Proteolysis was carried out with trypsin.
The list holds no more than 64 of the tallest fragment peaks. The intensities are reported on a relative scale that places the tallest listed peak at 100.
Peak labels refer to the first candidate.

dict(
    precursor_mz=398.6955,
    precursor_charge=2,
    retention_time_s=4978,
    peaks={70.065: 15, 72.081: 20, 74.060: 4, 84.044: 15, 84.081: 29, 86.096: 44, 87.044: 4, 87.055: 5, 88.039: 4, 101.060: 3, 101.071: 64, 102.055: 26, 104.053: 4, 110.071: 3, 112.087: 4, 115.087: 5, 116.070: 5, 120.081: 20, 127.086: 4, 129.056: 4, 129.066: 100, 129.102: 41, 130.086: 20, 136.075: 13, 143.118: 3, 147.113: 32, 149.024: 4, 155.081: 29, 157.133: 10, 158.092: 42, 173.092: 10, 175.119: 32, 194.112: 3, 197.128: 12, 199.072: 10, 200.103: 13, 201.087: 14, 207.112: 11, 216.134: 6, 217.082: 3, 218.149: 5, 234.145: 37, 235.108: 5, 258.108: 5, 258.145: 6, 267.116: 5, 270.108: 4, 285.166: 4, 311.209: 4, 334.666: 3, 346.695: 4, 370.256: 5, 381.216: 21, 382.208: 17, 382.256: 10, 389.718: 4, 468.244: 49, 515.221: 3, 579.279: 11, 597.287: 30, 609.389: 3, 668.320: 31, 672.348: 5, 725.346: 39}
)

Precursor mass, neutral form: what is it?
That works out to 795.376 Da: (m/z − 1.00728) × 2.

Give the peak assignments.
147.11 -> y1, 234.15 -> y2, 381.22 -> y3, 468.24 -> y4, 597.29 -> y5, 668.32 -> y6, 334.67 -> y6 2+, 725.35 -> y7, 129.07 -> b2, 200.10 -> b3, 129.10 -> y1-H2O, 130.09 -> y1-NH3, 216.13 -> y2-H2O, 579.28 -> y5-H2O, 101.07 -> a2, 173.09 -> internal AE-CO, 199.07 -> internal ES-H2O, 201.09 -> internal AE, 207.11 -> internal SF-CO, 217.08 -> internal ES, 235.11 -> internal SF, 258.11 -> internal GAE, 84.04 -> Imm-E-H2O, 84.08 -> Imm-K-NH3, 102.06 -> Imm-E, 120.08 -> Imm-F

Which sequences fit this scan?
AGAESFSK [almost certain]

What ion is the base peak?
The identity of the m/z 129.066 peak is b2: the first 2 residues (AG), charge 1+.

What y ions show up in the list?
y1, y2, y3, y4, y5, y6 and y7.